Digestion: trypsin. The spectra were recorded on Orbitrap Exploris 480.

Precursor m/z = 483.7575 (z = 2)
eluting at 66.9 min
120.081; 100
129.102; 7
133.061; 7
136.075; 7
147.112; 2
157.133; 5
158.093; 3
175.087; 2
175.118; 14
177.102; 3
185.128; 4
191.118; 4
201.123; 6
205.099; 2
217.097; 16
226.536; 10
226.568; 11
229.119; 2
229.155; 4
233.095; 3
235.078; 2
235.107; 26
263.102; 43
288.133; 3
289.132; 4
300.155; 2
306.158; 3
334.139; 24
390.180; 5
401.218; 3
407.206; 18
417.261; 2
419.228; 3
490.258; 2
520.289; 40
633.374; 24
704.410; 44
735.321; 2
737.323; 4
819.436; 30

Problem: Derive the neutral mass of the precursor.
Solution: 965.500 Da [(m/z − 1.00728) × 2].

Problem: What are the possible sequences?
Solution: FDALITMR (prob. 0.99)

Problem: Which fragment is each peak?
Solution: immonium F 120.08 | int AL-CO 157.13 | y_1-NH3 158.09 | y_1 175.12 | int AL 185.13 | int TM-CO 205.10 | int TM 233.10 | a_2 235.11 | b_2 263.10 | y_2-NH3 289.13 | int DAL 300.16 | y_2 306.16 | b_3 334.14 | y_3-NH3 390.18 | y_7-H2O++ 401.22 | y_3 407.21 | y_4 520.29 | y_5 633.37 | y_6 704.41 | y_7 819.44

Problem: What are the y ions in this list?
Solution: y1, y2, y3, y4, y5, y6 and y7.

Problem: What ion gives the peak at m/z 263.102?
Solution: m/z 263.102 corresponds to b_2, i.e. the first 2 residues (FD), charge 1+.